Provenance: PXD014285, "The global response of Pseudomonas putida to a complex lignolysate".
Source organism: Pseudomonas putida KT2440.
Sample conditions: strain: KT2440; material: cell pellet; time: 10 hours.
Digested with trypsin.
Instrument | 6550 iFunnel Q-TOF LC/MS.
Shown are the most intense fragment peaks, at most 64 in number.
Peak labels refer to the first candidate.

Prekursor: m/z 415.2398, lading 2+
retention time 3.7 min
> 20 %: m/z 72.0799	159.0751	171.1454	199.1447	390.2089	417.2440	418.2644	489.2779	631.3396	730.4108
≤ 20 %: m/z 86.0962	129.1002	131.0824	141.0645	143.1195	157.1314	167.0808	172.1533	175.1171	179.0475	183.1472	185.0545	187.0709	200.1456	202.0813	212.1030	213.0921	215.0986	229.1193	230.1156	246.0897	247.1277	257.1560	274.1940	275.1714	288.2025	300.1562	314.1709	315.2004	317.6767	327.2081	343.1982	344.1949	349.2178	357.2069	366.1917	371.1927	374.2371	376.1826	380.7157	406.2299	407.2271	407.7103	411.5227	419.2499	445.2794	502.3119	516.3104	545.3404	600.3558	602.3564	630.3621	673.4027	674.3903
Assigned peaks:
72.0799 immonium V
199.1447 b2
200.1456 b2 isotope
275.1714 y2
314.1709 b3
357.2069 y3-NH3
374.2371 y3
406.2299 p-H2O 2+
445.2794 y4
516.3104 y5
631.3396 y6
730.4108 y7
Match: VVDAAVQK
Reliability: 99%
Modified residues: none
Elemental formula: C36H64N10O12
Mass error: -6.6 ppm
Share of listed intensity explained: 32%
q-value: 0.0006
Source protein: Isocitrate dehydrogenase [NADP] (icd, Q88FS2)
Residues: 50-57
Precursor neutral mass: 828.465 Da
Residues the ladder does not order: Q7-K8